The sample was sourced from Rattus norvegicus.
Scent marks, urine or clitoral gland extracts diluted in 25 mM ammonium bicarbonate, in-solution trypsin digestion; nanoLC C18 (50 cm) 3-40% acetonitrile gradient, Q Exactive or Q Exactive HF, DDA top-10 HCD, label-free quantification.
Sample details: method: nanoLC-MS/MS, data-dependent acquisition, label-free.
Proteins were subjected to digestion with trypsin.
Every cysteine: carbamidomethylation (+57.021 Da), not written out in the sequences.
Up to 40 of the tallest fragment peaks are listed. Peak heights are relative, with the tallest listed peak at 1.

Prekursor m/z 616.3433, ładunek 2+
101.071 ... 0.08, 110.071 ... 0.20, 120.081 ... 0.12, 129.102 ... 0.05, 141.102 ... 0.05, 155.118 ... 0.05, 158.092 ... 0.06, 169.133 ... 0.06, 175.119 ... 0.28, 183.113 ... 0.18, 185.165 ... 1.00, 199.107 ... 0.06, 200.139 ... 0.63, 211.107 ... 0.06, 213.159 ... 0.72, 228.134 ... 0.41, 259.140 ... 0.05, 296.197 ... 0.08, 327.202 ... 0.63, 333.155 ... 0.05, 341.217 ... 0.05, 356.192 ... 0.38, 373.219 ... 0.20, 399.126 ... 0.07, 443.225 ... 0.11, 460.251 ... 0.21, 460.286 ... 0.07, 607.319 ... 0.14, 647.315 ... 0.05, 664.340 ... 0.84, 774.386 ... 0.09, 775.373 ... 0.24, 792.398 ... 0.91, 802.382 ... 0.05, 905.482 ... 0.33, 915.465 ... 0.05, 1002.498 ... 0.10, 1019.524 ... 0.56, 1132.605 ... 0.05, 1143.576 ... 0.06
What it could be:
- VLNIQGFSPTR	0.99
Calculated mass: 1230.6721 Da | Share of listed intensity explained: 89% | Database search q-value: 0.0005 | Protein: Alpha-1B-glycoprotein (A1bg, Q9EPH1) | Location: 262-272 | Stretches of unproven order: P9-T10
What each peak is: 101.071 immonium Q, 120.081 immonium F, 158.092 y1-NH3, 175.119 y1, 185.165 a2, 199.107 int(PT), 200.139 int(LN-CO), 213.159 b2, 228.134 int(LN), 259.140 y2-NH3, 327.202 b3, 333.155 int(QGF), 341.217 int(LNI), 356.192 y3-NH3, 373.219 y3, 443.225 y4-NH3, 460.251 y4, 607.319 y5, 647.315 y6-NH3, 664.340 y6, 774.386 y7-H2O, 775.373 y7-NH3, 792.398 y7, 905.482 y8, 1002.498 y9-NH3, 1019.524 y9, 1132.605 y10